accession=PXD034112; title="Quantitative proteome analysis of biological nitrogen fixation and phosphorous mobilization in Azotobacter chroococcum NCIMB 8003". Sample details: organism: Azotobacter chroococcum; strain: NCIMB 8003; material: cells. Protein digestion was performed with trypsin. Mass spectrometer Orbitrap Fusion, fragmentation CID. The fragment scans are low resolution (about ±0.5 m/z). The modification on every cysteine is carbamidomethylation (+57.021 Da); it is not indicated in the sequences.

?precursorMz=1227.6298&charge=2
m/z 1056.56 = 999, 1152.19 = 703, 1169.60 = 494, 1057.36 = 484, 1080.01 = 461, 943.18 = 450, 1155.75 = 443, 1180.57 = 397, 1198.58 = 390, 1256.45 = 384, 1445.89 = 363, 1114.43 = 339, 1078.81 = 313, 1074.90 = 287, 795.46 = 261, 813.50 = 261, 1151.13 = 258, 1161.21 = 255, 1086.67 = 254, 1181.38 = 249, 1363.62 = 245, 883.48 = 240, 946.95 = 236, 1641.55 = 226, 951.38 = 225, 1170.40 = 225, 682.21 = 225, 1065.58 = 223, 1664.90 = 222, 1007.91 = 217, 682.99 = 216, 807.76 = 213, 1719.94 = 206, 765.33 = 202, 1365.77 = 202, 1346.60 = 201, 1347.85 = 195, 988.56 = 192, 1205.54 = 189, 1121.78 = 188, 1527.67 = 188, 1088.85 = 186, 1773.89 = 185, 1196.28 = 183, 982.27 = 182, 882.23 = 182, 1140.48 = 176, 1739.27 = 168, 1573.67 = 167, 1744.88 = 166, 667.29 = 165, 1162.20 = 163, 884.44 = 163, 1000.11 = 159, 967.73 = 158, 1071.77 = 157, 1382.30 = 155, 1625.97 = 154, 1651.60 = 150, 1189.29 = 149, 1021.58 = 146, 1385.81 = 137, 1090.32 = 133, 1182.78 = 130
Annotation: 682.21 is y5 | 882.23 is y7 | 1056.56 is y9 | 1155.75 is y10 | 1256.45 is y11 | 1385.81 is y12 | 1114.43 is y21(2+) | 813.50 is b8 | 1198.58 is b12 | 1180.57 is b12-18 | 795.46 is y6 or b8-18 | 1057.36 is y9 13C | 1181.38 is b12-18 13C
Proposed peptide: LNTVASNIANAETVSSSIDQTYR
Match probability: 0.90
Modifications: none
Chemical formula: C102H168N30O40
Matched intensity: 29%
Precursor neutral mass: 2453.245 Da